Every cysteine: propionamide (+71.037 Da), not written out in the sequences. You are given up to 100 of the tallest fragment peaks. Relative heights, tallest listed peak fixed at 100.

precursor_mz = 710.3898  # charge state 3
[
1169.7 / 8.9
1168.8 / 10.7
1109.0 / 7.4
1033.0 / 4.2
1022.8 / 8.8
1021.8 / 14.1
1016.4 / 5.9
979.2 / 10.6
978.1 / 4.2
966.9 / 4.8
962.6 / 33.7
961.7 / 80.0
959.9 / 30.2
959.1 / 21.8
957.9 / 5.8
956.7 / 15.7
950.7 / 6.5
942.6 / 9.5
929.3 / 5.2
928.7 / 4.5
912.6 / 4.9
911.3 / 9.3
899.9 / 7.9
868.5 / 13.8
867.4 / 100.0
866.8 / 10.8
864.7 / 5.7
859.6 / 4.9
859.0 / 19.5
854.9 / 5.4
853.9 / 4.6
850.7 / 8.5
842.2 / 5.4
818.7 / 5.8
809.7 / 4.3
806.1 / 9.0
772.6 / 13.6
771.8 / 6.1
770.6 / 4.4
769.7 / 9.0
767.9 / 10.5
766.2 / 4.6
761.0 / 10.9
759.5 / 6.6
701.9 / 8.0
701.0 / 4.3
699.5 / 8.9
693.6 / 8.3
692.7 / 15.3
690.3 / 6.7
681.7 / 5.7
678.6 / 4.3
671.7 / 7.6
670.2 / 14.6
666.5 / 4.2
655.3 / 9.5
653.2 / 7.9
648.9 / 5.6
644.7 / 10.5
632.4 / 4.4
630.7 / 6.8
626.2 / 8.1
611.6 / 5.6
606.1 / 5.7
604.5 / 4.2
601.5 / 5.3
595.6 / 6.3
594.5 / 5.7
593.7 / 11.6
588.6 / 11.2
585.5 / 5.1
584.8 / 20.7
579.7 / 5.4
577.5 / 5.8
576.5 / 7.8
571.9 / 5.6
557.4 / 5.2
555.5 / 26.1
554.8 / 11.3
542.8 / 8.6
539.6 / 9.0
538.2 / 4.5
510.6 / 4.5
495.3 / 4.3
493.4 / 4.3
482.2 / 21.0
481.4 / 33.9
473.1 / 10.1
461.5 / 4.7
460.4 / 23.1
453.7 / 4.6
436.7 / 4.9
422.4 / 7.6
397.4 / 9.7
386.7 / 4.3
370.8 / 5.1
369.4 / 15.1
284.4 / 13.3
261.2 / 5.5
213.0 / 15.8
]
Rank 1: VIALPVEQGNFPYLQWVR, probability 0.99
Chemical formula: C102H153N25O25
Monoisotopic mass: 2128.1469 Da
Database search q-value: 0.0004
Protein's organism: Homo sapiens
Residues whose order the peaks leave open: V1-I2, E7-Q8, G9-N10, Y13-L14, W16-R18
What each peak is: 284.4 b3, 369.4 a4, 397.4 b4, 460.4 y3, 461.5 y3 iso1, 481.4 y7^2, 588.6 y4, 593.7 b6, 594.5 b6 iso1, 818.7 y13^2, 850.7 b8, 864.7 y6, 867.4 y14^2, 959.1 y16^2, 961.7 y7, 962.6 y7 iso1, 1021.8 b10, 1022.8 b10 iso1, 1168.8 b11, 1169.7 b11 iso1

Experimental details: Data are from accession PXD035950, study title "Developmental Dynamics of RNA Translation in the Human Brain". Origin (species): Homo sapiens. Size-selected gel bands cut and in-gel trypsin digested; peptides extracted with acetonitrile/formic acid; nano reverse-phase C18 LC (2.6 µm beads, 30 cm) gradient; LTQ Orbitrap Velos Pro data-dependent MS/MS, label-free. Experimental condition: material: neurons. The digestion used trypsin. Fragmentation by CID; spectra measured on LTQ Orbitrap Velos. Fragment tolerance: 0.5 m/z.